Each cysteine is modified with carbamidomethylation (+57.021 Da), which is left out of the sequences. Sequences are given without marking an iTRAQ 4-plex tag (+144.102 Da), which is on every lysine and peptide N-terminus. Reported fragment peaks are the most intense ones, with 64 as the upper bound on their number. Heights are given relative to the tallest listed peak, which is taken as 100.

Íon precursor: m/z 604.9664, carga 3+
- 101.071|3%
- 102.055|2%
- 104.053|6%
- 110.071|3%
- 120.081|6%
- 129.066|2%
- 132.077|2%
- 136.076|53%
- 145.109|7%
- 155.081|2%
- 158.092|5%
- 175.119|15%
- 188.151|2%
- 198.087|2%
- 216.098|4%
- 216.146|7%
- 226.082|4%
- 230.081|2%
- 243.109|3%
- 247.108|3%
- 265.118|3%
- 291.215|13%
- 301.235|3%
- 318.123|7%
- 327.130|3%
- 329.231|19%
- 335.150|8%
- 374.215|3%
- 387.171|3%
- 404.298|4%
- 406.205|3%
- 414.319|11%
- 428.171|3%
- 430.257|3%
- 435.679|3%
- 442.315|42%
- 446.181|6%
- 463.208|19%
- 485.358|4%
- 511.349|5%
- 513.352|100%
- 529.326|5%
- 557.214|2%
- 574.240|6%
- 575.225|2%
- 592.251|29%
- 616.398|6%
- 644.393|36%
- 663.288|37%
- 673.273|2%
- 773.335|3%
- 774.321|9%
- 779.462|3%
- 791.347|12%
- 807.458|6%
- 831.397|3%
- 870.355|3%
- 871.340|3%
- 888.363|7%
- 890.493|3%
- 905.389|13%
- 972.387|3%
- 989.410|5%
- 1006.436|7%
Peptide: ALLAMYTNQAEQCR
Probability correct: 0.99
Runners-up: nothing close
Calculated mass: 1811.8780 Da
Mass error: -0.4 ppm
Matched intensity: 87%
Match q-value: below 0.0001
Protein's organism: Mus musculus
Labelled peaks: [(513.352, "b4"), (136.076, "Y immonium"), (442.315, "b3"), (663.288, "y5"), (644.393, "b5"), (592.251, "y4"), (463.208, "y3"), (329.231, "b2"), (175.119, "y1"), (905.389, "y7"), (791.347, "y6"), (414.319, "a3"), (774.321, "y6-NH3"), (335.150, "y2"), (318.123, "y2-NH3"), (216.146, "b1"), (888.363, "y7-NH3"), (145.109, "cleaved tag"), (1006.436, "y8"), (616.398, "a5"), (574.240, "y4-H2O"), (446.181, "y3-NH3"), (104.053, "M immonium"), (807.458, "b6"), (989.410, "y8-NH3"), (158.092, "y1-NH3"), (216.098, "internal TN"), (485.358, "a4"), (890.493, "b7-H2O"), (243.109, "internal NQ"), (779.462, "a6"), (387.171, "y6-H2O++"), (301.235, "a2"), (773.335, "y6-H2O"), (101.071, "Q immonium"), (265.118, "internal YT"), (247.108, "internal YT-H2O"), (102.055, "E immonium"), (188.151, "a1"), (575.225, "y4-NH3"), (198.087, "internal TN-H2O")]

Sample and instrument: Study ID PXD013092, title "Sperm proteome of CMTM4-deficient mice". Biological source: Mus musculus. Proteolysis: trypsin. Run on Q Exactive.